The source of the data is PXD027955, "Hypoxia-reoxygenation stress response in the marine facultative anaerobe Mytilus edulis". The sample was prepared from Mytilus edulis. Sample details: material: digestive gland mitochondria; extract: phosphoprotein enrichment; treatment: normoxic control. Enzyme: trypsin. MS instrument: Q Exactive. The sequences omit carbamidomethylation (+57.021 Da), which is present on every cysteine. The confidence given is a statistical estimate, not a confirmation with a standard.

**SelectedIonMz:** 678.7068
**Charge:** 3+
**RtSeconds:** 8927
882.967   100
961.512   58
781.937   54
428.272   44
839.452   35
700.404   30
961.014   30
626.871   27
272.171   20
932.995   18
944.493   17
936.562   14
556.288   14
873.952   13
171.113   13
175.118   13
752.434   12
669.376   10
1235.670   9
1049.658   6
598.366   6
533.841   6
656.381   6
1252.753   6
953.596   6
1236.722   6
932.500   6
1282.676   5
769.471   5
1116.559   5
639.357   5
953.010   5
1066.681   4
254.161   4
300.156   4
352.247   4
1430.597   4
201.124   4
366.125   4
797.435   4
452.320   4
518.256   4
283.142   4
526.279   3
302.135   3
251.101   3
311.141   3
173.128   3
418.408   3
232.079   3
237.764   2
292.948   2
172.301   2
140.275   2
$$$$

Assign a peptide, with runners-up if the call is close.
LGVSDYFGEIALILDRPR
Confidence: 99%

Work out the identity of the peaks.
175.118 = y1 | 272.171 = y2 | 428.272 = y3 | 656.381 = y5 | 769.471 = y6 | 953.596 = y8 | 1066.681 = y9 | 533.841 = y9++ | 598.366 = y10++ | 1252.753 = y11 | 626.871 = y11++ | 700.404 = y12++ | 781.937 = y13++ | 839.452 = y14++ | 882.967 = y15++ | 932.500 = y16++ | 961.014 = y17++ | 171.113 = b2 | 254.161 = y2-H2O | 526.279 = y4-NH3 | 639.357 = y5-NH3 | 752.434 = y6-NH3 | 936.562 = y8-NH3 | 1049.658 = y9-NH3 | 873.952 = y15-H2O++ | 283.142 = int. YF-CO | 300.156 = int. GEI | 302.135 = int. VSD | 311.141 = int. YF | 961.512 = y17++ 13C